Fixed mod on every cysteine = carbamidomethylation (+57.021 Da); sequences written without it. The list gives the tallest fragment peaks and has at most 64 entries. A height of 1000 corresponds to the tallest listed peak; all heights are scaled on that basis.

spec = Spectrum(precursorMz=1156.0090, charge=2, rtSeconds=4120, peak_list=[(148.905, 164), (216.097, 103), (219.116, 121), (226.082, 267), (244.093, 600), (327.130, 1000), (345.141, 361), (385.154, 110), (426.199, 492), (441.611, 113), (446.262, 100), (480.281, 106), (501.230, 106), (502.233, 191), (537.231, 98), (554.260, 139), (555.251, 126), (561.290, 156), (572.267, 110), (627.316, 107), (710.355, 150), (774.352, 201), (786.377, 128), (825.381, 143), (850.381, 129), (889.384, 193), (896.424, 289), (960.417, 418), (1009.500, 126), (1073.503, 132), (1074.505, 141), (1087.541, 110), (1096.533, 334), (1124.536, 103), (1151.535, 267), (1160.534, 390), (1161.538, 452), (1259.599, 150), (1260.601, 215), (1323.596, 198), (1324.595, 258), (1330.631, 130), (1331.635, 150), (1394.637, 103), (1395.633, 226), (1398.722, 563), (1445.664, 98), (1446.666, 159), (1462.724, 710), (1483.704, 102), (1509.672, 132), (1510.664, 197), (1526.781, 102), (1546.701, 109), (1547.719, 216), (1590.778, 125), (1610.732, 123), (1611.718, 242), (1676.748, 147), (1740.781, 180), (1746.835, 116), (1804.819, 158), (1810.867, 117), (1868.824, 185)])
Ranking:
- NETVGAETDAYSIADM(+15.99)M(+15.99)AYVK (0.99)
Chemical formula: C97H151N23O38S2
Monoisotopic mass: 2310.0032 Da
Precursor mass error: +0.1 ppm
Bond coverage: 14 of 20
From protein: ATP-dependent Clp protease proteolytic subunit (KIW84_065795, A0A9D5AAQ2)
Protein positions: 206-226
Protein's organism: Pisum sativum
Residues the ladder does not order: N1-E2, V4-G5, E7-T8, A18-K21
Peaks accounted for: 480.281 -> y4, 627.316 -> y5, 774.352 -> y6, 889.384 -> y7, 960.417 -> y8, 1073.503 -> y9, 1160.534 -> y10, 1323.596 -> y11, 1394.637 -> y12, 1509.672 -> y13, 244.093 -> b2, 345.141 -> b3, 501.230 -> b5, 572.267 -> b6, 710.355 -> y6-CH4SO, 825.381 -> y7-CH4SO, 896.424 -> y8-CH4SO, 1009.500 -> y9-CH4SO, 1096.533 -> y10-CH4SO, 1259.599 -> y11-CH4SO, 1330.631 -> y12-CH4SO, 1445.664 -> y13-CH4SO, 1546.701 -> y14-CH4SO, 226.082 -> b2-H2O, 327.130 -> b3-H2O, 426.199 -> b4-H2O, 554.260 -> b6-H2O, 216.097 -> a2, 1074.505 -> y9+i, 1161.538 -> y10+i, 1260.601 -> y11-CH4SO+i, 1324.595 -> y11+i, 1331.635 -> y12-CH4SO+i, 1446.666 -> y13-CH4SO+i, 1510.664 -> y13+i

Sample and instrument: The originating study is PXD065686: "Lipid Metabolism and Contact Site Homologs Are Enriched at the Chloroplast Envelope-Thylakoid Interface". The sample material stems from Lathyrus oleraceus. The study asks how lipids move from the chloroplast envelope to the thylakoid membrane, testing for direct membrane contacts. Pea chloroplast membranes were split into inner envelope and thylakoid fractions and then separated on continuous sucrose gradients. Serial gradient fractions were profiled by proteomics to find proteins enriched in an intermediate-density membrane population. Recorded for this sample: material: chloroplast membrane fraction; extract: sucrose gradient membrane fraction, in-gel tryptic digest. Proteolysis: trypsin. MS used: Orbitrap Eclipse.